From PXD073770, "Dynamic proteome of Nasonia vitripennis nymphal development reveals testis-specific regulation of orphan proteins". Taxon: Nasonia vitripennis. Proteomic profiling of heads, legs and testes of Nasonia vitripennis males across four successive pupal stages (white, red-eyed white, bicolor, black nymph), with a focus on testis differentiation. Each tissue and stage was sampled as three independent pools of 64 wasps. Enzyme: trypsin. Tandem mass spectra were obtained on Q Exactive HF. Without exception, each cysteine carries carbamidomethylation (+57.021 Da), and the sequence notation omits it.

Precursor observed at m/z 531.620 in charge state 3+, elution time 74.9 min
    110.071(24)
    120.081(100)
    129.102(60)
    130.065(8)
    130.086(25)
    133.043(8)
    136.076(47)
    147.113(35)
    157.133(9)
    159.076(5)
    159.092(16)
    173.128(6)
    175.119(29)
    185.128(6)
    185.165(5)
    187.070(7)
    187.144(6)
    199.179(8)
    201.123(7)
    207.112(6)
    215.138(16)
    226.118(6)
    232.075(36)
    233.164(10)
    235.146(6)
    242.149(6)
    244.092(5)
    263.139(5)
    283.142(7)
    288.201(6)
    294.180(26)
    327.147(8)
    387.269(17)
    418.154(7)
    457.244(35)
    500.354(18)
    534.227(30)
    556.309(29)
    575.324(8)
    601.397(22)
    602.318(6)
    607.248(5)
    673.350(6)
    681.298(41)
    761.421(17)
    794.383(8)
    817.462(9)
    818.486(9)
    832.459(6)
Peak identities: 120.081 (imm F); 133.043 (imm C(cam)); 175.119 (y(1)); 207.112 (a(2)); 242.149 (int. ALG); 288.201 (y(2)); 387.269 (y(3)); 500.354 (y(4)); 575.324 (b(6)); 601.397 (y(5)); 761.421 (y(6)); 832.459 (y(7))
Top hit: FSGVALGEACTIVIR
How sure: 0.99
Mods: only the fixed ones
Formula: C70H117N19O21S
Intensity explained: 29%
Residues the ladder does not order: F1-L6, G7-E8